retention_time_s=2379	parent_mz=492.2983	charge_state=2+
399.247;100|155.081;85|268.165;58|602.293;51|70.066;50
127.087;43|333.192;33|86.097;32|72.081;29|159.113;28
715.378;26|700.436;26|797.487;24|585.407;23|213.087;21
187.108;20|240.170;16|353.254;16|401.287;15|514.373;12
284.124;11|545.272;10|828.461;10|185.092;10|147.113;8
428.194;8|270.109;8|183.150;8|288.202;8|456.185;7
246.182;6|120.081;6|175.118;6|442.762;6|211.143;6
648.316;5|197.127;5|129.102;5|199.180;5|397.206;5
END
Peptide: VSPDALIIR (confidence 0.99)
Molecular formula: C44H78N12O13 | Monoisotopic mass: 982.5811 Da | Precursor error: +0.9 ppm | Neutral mass: 982.582 Da | Order not fixed by the main ion series: none
Assigned peaks: 399.247 is y7++; 70.066 is Imm-P; 86.097 is Imm-L/I; 72.081 is Imm-V; 159.113 is a2; 700.436 is y6; 797.487 is y7; 585.407 is y5; 213.087 is internal PD; 187.108 is b2; 401.287 is y3; 514.373 is y4; 284.124 is internal PDA; 185.092 is internal SP; 288.202 is y2; 175.118 is y1; 442.762 is y8++; 397.206 is internal PDAL

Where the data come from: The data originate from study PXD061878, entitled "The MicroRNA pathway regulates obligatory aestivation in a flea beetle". Material from Psylliodes chrysocephalus was analysed. Sample details: material: whole body, adult females (pool of 4). Digested with trypsin. Precursors were fragmented using HCD; instrument: Q Exactive.